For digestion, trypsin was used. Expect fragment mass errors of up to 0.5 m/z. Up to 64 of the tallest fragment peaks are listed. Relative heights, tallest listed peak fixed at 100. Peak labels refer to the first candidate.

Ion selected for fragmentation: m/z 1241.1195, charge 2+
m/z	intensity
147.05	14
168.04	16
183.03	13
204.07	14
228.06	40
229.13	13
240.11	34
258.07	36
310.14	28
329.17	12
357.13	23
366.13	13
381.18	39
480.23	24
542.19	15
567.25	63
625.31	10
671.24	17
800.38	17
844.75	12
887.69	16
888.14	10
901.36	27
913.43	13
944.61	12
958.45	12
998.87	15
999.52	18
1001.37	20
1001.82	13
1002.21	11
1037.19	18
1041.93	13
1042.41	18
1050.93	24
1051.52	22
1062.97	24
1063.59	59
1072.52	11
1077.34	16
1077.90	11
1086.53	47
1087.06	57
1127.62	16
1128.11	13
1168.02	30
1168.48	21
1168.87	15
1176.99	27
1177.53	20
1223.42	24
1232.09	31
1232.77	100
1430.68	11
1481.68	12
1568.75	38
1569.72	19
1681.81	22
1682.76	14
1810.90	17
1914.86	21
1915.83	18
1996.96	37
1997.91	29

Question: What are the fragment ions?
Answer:
- 147.05: y1
- 310.14: y2
- 381.18: y3
- 480.23: y4
- 567.25: y5
- 1063.59: y9
- 1481.68: y12
- 1568.75: y13
- 1681.81: y14
- 1810.90: y15
- 1996.96: y17
- 998.87: y17++
- 1062.97: y18++
- 1127.62: y19++
- 1176.99: y20++
- 228.06: b3
- 357.13: b4
- 542.19: b6
- 671.24: b7
- 800.38: b8
- 913.43: b9
- 901.36: b16++
- 1914.86: b17
- 1050.93: b19++
- 1086.53: b20++
- 329.17: a4
- 1168.02: b21++ or y20-H2O++
- 1232.09: p-H2O++
- 1569.72: y13 13C
- 1682.76: y14 13C
- 1915.83: b17 13C
- 1997.91: y17 13C

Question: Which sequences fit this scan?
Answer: GAVEKGEELSC(cam)EERNLLSVAYK
Match confidence: 99%